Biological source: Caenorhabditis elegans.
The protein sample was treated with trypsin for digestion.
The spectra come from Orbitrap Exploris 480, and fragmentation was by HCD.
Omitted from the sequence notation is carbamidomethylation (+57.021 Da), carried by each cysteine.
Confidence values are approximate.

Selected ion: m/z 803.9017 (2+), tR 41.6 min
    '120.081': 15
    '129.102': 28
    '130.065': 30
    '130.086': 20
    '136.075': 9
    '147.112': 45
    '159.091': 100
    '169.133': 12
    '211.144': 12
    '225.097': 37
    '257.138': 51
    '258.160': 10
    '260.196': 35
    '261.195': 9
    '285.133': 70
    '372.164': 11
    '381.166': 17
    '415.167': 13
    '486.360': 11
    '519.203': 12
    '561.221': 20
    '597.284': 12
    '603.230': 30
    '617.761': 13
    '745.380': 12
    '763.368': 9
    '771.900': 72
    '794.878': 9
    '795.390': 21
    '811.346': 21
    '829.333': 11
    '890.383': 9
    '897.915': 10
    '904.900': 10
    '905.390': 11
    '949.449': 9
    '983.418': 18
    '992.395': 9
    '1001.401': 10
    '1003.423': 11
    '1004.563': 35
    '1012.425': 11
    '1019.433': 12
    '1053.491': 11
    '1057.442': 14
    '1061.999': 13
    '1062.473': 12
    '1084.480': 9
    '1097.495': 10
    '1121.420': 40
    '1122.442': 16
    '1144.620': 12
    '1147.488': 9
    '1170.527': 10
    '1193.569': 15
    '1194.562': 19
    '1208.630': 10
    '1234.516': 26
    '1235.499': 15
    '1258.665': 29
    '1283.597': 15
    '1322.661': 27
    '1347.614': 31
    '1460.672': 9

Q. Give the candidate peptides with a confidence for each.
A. HFNGM(+15.99)PEYELLIK (prob. 99%)

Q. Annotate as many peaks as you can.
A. precursor-CH4SO++ (771.900); b2 (285.133); a2 (257.138); y1 (147.112); b9 (1121.420); y2 (260.196); y8 (1004.563); b11 (1347.614); b5 (603.230); y11-CH4SO (1258.665); y1-H2O (129.102); y11 (1322.661); b10 (1234.516); precursor-NH3++ (795.390); y1-NH3 (130.086); b9++ (561.221); b3-H2O (381.166); Imm-F (120.081); b11-CH4SO (1283.597); b10++ (617.761); b7++ (415.167); y10-CH4SO (1144.620); internal-PEYE (519.203); b7 (829.333); y4 (486.360); y10 (1208.630); Imm-Y (136.075); b12 (1460.672); b8 (992.395)

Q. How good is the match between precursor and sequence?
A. With a calculated m/z of 803.9003, the error comes to +1.7 ppm.